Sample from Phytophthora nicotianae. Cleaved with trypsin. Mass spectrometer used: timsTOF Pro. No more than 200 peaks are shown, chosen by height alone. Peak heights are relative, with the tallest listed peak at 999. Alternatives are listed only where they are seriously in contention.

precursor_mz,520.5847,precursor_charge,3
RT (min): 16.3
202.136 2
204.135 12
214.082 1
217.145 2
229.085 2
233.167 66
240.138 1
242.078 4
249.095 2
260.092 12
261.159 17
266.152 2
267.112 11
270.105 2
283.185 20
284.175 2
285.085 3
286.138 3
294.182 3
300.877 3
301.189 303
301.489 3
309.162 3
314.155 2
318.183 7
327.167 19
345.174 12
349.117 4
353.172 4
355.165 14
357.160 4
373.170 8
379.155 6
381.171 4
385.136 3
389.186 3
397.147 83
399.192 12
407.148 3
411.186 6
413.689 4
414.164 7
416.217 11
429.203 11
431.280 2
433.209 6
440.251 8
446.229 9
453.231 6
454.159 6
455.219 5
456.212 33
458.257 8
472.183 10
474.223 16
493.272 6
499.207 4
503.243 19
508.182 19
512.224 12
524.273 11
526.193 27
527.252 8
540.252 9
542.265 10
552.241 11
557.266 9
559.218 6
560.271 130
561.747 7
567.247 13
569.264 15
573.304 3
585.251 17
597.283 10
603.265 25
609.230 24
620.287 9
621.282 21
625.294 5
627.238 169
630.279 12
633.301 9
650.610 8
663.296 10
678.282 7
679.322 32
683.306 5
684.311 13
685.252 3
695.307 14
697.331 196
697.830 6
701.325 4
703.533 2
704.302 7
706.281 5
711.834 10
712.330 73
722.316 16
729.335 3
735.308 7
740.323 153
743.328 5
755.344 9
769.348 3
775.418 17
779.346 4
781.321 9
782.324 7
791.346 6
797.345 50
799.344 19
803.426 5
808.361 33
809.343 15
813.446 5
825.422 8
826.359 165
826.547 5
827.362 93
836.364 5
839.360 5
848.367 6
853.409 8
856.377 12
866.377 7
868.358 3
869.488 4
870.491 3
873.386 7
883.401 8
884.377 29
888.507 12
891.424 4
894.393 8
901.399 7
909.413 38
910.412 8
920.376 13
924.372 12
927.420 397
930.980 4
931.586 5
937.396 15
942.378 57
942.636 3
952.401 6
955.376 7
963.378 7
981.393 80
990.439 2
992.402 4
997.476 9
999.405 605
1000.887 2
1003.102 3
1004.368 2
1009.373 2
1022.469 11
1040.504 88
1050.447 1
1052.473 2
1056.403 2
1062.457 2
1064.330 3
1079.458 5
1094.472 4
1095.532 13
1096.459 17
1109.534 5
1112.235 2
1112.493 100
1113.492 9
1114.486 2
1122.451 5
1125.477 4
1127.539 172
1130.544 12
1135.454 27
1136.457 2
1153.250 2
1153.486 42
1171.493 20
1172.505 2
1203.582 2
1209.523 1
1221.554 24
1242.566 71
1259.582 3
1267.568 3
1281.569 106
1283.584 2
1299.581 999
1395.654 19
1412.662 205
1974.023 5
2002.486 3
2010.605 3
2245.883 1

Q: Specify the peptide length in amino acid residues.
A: 15 residues.

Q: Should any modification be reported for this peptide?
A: Modifications to report: none.

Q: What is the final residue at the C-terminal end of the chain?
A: K (lysine).

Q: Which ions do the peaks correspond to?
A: 204.135 y2 | 301.189 y3 | 416.217 y4 | 503.243 y5 | 560.271 y6 | 697.331 y7 | 826.359 y8 | 413.689 y8²⁺ | 927.420 y9 | 1040.504 y10 | 1127.539 y11 | 1242.566 y12 | 1299.581 y13 | 1412.662 y14 | 261.159 b2 | 318.183 b3 | 433.209 b4 | 1259.582 b12 | 630.279 b12²⁺ | 399.192 y4-NH3 | 542.265 y6-H2O | 679.322 y7-H2O | 808.361 y8-H2O | 809.343 y8-NH3 | 909.413 y9-H2O | 1109.534 y11-H2O | 1281.569 y13-H2O | 1395.654 y14-NH3 | 621.282 b12-H2O²⁺ | 233.167 a2 | 267.112 internal EH | 373.170 internal IGDS | 397.147 internal HGSD | 827.362 y8+i | 910.412 y9-H2O+i

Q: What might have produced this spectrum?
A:
1. FIGDSITEHGSDPGK | confident, 99%

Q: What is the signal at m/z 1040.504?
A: It is y10 at m/z 1040.504: the last 10 residues (ITEHGSDPGK), charge 1+.

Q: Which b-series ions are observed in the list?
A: b2, b3, b4 and b12.

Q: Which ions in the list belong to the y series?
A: y2, y3, y4, y5, y6, y7, y8, y9, y10, y11, y12, y13 and y14.

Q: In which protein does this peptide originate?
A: Isoamyl acetate-hydrolyzing esterase 1 (AM587_10002105, A0A0W8DC14), residues 50 to 64; the same sequence is also encoded elsewhere (other genes: 1).